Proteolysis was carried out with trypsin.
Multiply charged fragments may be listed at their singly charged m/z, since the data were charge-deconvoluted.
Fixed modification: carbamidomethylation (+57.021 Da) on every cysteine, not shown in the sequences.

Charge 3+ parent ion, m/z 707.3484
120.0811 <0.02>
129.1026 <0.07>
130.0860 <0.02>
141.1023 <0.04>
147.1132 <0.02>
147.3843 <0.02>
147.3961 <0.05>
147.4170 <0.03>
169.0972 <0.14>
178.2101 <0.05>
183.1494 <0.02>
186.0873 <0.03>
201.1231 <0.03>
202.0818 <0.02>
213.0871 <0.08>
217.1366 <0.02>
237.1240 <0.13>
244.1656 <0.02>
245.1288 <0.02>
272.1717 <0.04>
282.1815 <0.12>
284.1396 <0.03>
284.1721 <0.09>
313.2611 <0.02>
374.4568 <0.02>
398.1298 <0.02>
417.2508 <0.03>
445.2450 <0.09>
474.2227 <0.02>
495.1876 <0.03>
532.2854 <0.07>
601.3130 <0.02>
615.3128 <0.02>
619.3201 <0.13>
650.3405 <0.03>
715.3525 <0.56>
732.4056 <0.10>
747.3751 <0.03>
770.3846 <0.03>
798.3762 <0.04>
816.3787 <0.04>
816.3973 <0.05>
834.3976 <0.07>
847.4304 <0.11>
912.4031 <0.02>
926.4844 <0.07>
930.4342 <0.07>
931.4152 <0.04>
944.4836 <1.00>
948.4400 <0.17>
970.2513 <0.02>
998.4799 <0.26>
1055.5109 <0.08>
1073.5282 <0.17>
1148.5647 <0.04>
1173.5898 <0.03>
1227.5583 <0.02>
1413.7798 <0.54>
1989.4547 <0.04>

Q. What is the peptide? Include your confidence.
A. PALYSTNSNVEPDISTFHK (confident)

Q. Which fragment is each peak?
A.
- y(1), 147.1132
- y(2), 284.1721
- y(5), 619.3201
- y(6), 732.4056
- y(7), 847.4304
- y(8), 944.4836
- y(9), 1073.5282
- b(2), 169.0972
- b(3), 282.1815
- b(4), 445.2450
- b(7), 747.3751
- b(8), 834.3976
- b(9), 948.4400
- y(1)-H2O, 129.1026
- y(1)-NH3, 130.0860
- y(5)-H2O, 601.3130
- y(9)-H2O, 1055.5109
- b(6)-H2O, 615.3128
- b(8)-H2O, 816.3973
- b(9)-H2O, 930.4342
- b(9)-NH3, 931.4152
- a(2), 141.1023
- a(4), 417.2508
- int(IS), 201.1231
- int(NS), 202.0818
- int(PD), 213.0871
- imm. F, 120.0811